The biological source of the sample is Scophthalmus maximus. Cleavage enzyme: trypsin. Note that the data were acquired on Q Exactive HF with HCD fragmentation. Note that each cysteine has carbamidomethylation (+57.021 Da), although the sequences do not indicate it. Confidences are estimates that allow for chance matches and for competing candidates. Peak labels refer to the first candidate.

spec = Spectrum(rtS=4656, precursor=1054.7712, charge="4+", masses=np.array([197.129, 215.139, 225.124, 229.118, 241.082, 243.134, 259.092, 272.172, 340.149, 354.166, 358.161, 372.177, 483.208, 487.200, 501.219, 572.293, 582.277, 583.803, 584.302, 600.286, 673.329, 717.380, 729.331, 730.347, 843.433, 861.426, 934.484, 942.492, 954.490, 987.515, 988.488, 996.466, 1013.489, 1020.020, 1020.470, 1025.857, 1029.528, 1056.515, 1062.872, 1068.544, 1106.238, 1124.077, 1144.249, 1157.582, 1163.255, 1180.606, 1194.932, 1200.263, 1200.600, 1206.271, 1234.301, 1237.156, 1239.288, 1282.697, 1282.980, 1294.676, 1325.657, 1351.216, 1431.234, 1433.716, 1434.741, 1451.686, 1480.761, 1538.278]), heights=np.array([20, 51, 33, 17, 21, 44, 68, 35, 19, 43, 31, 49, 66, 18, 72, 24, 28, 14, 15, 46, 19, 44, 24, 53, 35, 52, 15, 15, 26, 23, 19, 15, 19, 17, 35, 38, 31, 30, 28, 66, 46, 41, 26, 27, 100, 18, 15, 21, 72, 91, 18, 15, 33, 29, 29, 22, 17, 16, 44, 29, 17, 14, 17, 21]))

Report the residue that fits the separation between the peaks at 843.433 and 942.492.
The gap comes to 99.059. The residue that fits is valine (V), residue mass 99.068.

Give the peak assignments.
y6	673.329
y7 +G	730.347
y8 +L	843.433
y9 +V	942.492
y10 +S	1029.528
y11++ +H	583.803
y14++ +PLG	717.380
y20++	1020.020
y22++ +HA	1124.077
y23++ +L	1180.606
y24++ +L	1237.156
y25++ +D	1294.676
y26++ +L	1351.216
y27++ +C	1431.234
y27+++	954.490
y28++ +V	1480.761
y28+++	987.515
y29++ +D	1538.278
y29+++	1025.857
y30+++ +Q	1068.544
y31+++ +L	1106.238
y32+++ +N	1144.249
y33+++ +G	1163.255
y34+++ +E	1206.271
y35+++ +V	1239.288
b2 +EL	243.134
b3 +E	372.177
b4 +E	501.219
b5 +V	600.286
b6 +E	729.331
b9 +GNL	1013.489
b2-H2O	225.124
b3-H2O	354.166
b4-H2O	483.208
b5-H2O	582.277
b9-NH3	996.466
a2	215.139
a5	572.293
int. EV	229.118
int. EE-H2O	241.082
int. EE	259.092
int. EEV-H2O	340.149
int. EEV	358.161
y11++ 13C	584.302

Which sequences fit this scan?
ELEEVEGNLQDVCLDLLHATAFQGTPLGHSVLGPSENAR (confident)

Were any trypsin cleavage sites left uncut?
Missed sites: 0.